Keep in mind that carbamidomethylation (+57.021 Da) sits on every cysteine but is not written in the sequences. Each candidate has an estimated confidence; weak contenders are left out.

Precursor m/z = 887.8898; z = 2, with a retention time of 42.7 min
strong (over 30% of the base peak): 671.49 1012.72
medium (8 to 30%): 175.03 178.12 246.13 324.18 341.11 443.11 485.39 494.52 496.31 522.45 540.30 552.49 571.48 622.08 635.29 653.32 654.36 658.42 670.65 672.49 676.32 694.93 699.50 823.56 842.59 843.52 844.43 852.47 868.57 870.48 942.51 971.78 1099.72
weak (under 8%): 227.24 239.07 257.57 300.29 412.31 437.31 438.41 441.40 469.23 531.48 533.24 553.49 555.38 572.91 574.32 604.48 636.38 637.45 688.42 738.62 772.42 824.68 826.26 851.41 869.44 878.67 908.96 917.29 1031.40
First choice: (+42.01)-TDSDSQSPDTQPEVAR
Reliability: fairly confident, 90%
Modifications: acetylation on the N-terminus
Elemental formula: C70H111N21O33
Mass error: -0.2 ppm
Protein match: thioredoxin-dependent peroxiredoxin (DR_0846, Q9RW23)
Residues: 2-17
Protein's organism: Deinococcus radiodurans
Measured neutral mass: 1773.765 Da
Order not fixed by the main ion series: T1-Q6, P8-T10, P12-V14
Labelled peaks:
ion	m/z
y1	175.03
y2	246.13
b4-H2O	443.11
y5	571.48
b6-H2O	658.42
b6	676.32
y6	699.50
b8-H2O	842.59
y9	1012.72
y10	1099.72

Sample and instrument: enzyme=trypsin. Fragmentation was done with HCD. MS2 resolution: low (0.5 m/z tolerance).